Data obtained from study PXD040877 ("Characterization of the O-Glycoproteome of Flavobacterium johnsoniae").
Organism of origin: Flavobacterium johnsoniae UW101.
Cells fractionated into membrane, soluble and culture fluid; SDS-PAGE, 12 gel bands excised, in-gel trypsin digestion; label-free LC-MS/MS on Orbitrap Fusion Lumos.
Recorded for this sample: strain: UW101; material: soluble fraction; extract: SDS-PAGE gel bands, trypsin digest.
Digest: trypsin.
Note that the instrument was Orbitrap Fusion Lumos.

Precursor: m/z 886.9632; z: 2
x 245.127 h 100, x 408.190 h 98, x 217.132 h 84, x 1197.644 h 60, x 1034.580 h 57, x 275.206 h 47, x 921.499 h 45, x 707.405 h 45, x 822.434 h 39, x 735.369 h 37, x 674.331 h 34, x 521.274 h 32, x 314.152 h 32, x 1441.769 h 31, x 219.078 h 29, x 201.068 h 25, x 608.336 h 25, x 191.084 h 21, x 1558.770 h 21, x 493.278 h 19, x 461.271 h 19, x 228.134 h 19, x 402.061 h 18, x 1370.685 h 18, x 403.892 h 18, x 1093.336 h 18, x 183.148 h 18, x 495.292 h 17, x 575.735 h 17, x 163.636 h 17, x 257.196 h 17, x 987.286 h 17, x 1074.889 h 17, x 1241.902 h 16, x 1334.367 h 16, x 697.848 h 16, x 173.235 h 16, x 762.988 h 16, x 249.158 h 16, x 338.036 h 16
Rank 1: MSLPFYIVDVFADKK
Posterior probability: 99%
Chemical formula: C85H129N17O22S
Monoisotopic mass: 1771.9219 Da
Precursor error: -5.7 ppm
Explained intensity: 54%
Bond coverage: 10 of 14
From protein: Phenazine biosynthesis protein PhzF family (Fjoh_2247, A5FHN5)
Protein's organism: Flavobacterium johnsoniae
Order taken from the database: M1-S2, P4-F5, A12-D13
Peak annotations:
a2 191.08
b2-H2O 201.07
b2 219.08
y2-H2O 257.20
y2 275.21
b3-H2O 314.15
int. PFY 408.19
y4 461.27
int. LPFY 521.27
y5 608.34
y6 707.41
int. PFYIVD 735.37
y7 822.43
y8 921.50
y9 1034.58
y10 1197.64
y12 1441.77